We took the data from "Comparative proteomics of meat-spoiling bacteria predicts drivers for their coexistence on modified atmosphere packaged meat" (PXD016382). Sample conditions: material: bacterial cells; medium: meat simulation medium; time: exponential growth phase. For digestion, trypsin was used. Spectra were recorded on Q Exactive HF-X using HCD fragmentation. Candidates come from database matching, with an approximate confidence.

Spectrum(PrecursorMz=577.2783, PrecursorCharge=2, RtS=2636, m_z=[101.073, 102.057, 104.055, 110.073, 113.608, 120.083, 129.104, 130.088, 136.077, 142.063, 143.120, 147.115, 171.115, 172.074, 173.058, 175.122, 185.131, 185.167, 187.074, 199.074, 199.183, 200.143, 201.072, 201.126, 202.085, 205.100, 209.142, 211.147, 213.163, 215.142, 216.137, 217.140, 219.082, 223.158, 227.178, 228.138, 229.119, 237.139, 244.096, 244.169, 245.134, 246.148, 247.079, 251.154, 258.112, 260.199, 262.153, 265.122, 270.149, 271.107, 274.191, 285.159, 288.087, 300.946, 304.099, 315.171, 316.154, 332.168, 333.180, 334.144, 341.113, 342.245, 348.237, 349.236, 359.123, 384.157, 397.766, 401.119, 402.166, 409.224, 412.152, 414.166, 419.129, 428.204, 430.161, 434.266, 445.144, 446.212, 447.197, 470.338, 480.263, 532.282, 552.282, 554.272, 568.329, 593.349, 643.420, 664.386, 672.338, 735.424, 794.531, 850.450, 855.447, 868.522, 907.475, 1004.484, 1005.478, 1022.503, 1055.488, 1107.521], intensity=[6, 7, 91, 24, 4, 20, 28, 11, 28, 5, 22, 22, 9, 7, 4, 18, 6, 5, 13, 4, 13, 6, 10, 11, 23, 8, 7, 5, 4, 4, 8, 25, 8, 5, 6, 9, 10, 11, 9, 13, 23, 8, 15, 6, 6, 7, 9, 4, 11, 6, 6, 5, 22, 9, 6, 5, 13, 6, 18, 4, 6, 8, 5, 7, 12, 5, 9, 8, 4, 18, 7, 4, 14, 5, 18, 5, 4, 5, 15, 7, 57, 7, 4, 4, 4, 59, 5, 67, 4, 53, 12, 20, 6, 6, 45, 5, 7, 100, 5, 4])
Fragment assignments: [(175.122, "y1"), (262.153, "y2"), (409.224, "y3"), (480.263, "y4"), (593.349, "y5"), (664.386, "y6"), (735.424, "y7"), (850.450, "y8"), (907.475, "y9"), (1022.503, "y10"), (247.079, "b2"), (304.099, "b3"), (419.129, "b4"), (1004.484, "y10-H2O"), (1005.478, "y10-NH3"), (401.119, "b4-H2O"), (219.082, "a2"), (173.058, "internal N[Deamidated]G"), (185.131, "internal AL"), (187.074, "internal DA"), (244.096, "internal GDA"), (258.112, "internal DAA"), (288.087, "internal N[Deamidated]GD"), (359.123, "internal N[Deamidated]GDA"), (104.055, "immonium M"), (120.083, "immonium F")]
Proposed sequence: MN[Deamidated]GDAALAFSR, near certain, 99%
Modifications: deamidation on N2
Molecular formula: C48H76N14O17S
Matched intensity: 51%
Bond coverage: 10 of 10
Neutral mass: 1152.542 Da
Order taken from the database: none